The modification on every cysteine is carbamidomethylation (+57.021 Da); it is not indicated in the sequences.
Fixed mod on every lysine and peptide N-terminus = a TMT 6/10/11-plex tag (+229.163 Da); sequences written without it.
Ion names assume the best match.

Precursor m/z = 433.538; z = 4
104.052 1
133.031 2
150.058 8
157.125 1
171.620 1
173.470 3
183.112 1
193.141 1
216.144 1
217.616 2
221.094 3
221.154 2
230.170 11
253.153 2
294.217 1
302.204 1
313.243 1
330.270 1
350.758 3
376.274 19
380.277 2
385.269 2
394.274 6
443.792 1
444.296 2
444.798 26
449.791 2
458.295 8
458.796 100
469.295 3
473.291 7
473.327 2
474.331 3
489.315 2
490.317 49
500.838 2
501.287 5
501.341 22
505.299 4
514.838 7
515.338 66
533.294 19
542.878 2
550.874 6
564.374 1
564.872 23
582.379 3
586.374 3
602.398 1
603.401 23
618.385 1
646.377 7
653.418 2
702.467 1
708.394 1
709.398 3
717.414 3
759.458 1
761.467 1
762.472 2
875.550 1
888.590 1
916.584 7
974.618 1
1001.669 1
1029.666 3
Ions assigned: y1 +K at 376.27; y2 +N at 490.32; y3 +L at 603.40; y3++ at 302.20; y4 +V at 702.47; b1++ +K at 294.22; b2++ +L at 350.76; b3++ +S at 394.27; b4 +E at 916.58; b4++ at 458.80; b5 +I at 1029.67; b5++ at 515.34; b6++ +V at 564.87; y2-NH3 at 473.29; y3-NH3 at 586.37; b3-H2O++ at 385.27; b4-H2O++ at 449.79; a4 at 888.59; a5 at 1001.67; tag ion at 230.17
Candidates, best first:
- KLSEIVLNK	0.99
Modifications: only the fixed ones | Formula: C71[13C]12H146N15[15N]3O20 | Calculated monoisotopic mass: 1730.1274 Da | Bond coverage: 8 of 8 | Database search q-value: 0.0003 | Taxon: Chaetomium thermophilum | Measured neutral mass: 1730.123 Da | Residues the ladder does not order: none

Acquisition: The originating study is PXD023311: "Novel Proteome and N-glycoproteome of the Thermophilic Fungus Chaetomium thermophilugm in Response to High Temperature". Source organism: Thermochaetoides thermophila. Sample conditions: strain: CGMCC 3.17990; material: mycelium; medium: CCM medium; time: 3 days growth; temperature: 30, 50 and 55 °C mixed in one TMT set; fraction: 6. enzyme=trypsin. MS2 spectra: HCD, acquired on Q Exactive Plus.